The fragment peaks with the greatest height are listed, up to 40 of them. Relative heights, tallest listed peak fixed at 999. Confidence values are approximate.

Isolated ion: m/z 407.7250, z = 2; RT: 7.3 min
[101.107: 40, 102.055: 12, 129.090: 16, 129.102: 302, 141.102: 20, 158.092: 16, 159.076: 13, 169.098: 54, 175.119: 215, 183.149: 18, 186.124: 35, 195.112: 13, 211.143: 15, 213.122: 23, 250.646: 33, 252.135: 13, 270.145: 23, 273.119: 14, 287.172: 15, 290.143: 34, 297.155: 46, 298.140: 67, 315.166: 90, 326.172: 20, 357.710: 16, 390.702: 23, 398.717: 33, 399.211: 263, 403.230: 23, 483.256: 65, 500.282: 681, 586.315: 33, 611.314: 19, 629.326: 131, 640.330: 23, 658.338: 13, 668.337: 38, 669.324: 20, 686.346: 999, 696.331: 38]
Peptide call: KGEPIDR
Estimated probability: 0.99
Formula: C34H59N11O12 | Precursor mass error: +1.2 ppm | Cleavages seen: 6 of 6 | Species: Akkermansia muciniphila
Peak annotations: 101.107 -> a1; 102.055 -> E immonium; 158.092 -> y1-NH3; 169.098 -> b2-NH3; 175.119 -> y1; 183.149 -> internal-PI-CO; 186.124 -> b2; 211.143 -> internal-PI; 250.646 -> y4++; 273.119 -> y2-NH3; 287.172 -> a3; 290.143 -> y2; 297.155 -> b3-H2O; 298.140 -> b3-NH3; 315.166 -> b3; 326.172 -> internal-PID; 398.717 -> precursor-H2O++; 399.211 -> precursor-NH3++; 403.230 -> y3; 483.256 -> y4-NH3; 500.282 -> y4; 611.314 -> y5-H2O; 629.326 -> y5; 640.330 -> b6; 668.337 -> y6-H2O; 669.324 -> y6-NH3; 686.346 -> y6

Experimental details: The sample derives from Akkermansia muciniphila ATCC BAA-835. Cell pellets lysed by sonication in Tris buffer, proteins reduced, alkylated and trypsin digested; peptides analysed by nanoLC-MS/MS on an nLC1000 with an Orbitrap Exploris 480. Experimental condition: strain: MucT (ATCC BAA-835); material: cells; medium: basal medium; treatment: vehicle control; time: 21 h. Protease for the digest: trypsin. Instrument used: Orbitrap Exploris 480. Fragmentation used: HCD.